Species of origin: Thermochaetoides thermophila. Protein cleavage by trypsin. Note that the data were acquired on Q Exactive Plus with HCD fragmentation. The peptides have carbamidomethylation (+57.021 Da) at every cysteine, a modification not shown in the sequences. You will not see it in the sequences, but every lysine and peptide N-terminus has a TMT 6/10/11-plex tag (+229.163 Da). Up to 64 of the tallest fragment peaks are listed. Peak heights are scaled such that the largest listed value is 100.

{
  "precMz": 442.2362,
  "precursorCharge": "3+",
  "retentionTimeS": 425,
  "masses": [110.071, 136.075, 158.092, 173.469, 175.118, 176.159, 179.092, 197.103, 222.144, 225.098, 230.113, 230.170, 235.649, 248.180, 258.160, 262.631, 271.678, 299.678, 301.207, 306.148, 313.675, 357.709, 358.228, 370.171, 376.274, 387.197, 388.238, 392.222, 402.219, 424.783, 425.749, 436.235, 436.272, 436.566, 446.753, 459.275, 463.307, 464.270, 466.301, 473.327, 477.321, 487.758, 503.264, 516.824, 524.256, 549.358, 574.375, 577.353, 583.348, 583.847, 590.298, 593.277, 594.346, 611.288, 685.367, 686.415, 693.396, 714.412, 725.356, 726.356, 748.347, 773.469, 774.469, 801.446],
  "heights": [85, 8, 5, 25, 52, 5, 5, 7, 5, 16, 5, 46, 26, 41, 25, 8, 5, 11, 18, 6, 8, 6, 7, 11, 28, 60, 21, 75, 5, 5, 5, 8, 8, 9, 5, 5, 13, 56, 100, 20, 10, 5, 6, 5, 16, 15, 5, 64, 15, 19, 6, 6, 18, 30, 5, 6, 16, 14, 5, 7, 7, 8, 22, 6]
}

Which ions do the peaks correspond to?
* 175.118 = y(1) +R
* 387.197 = y(3) +PD
* 524.256 = y(4) +H
* 262.631 = y(4) 2+
* 611.288 = y(5) +S
* 306.148 = y(5) 2+
* 748.347 = y(6) +H
* 301.207 = b(1) +A
* 464.270 = b(2) +Y
* 577.353 = b(3) +L
* 714.412 = b(4) +H
* 357.709 = b(4) 2+
* 801.446 = b(5) +S
* 158.092 = y(1)-NH3
* 370.171 = y(3)-NH3
* 593.277 = y(5)-H2O
* 392.222 = b(5)-H2O 2+
* 436.272 = a(2)
* 549.358 = a(3)
* 686.415 = a(4)
* 436.235 = parent-H2O 3+
* 197.103 = int(HS-CO)
* 225.098 = int(HS)
* 110.071 = Imm-H
* 136.075 = Imm-Y
* 230.170 = intact tag
* 436.566 = parent-H2O 3+ isotope

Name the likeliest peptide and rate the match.
#1 AYLHSHPDR: high

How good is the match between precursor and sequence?
Expected m/z 442.2368; deviation -1.4 ppm.

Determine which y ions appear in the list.
y1, y3, y4, y5 and y6.

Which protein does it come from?
Dolichyl-phosphate-mannose--protein mannosyltransferase (CTHT_0059600, G0SET1, Chaetomium thermophilum), residues 355 to 363.

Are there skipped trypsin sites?
Missed cleavages: none.